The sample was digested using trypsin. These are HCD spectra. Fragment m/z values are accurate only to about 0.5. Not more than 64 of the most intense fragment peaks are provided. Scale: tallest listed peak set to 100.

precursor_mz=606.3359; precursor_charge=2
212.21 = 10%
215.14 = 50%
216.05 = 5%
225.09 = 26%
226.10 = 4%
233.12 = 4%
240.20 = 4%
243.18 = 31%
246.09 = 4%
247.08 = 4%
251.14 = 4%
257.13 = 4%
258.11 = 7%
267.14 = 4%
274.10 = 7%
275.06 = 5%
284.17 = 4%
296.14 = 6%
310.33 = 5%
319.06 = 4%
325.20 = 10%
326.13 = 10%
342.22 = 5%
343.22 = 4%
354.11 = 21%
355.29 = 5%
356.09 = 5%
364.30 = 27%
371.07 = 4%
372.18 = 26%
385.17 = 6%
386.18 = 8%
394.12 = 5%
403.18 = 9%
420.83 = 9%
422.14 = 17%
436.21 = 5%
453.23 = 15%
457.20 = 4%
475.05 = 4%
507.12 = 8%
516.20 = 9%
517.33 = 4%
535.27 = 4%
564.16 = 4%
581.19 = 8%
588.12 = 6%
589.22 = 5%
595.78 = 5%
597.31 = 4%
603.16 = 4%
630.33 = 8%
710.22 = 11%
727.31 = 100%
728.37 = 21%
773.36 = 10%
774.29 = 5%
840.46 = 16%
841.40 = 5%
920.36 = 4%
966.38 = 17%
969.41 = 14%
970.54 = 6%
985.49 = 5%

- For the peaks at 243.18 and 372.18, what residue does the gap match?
  The gap comes to 129.00. The residue that fits is glutamate (E), residue mass 129.04.

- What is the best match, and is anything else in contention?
  ELELPNLQQK
Confidence: 0.99

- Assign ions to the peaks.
  403.18 → y3
516.20 → y4
630.33 → y5
727.31 → y6
364.30 → y6++
840.46 → y7
420.83 → y7++
969.41 → y8
243.18 → b2
372.18 → b3
257.13 → y2-H2O
258.11 → y2-NH3
385.17 → y3-H2O
386.18 → y3-NH3
225.09 → b2-H2O
354.11 → b3-H2O
920.36 → b8-NH3
215.14 → a2
457.20 → a4
597.31 → prec-H2O++
355.29 → b3-H2O isotope
728.37 → y6 isotope
841.40 → y7 isotope
970.54 → y8 isotope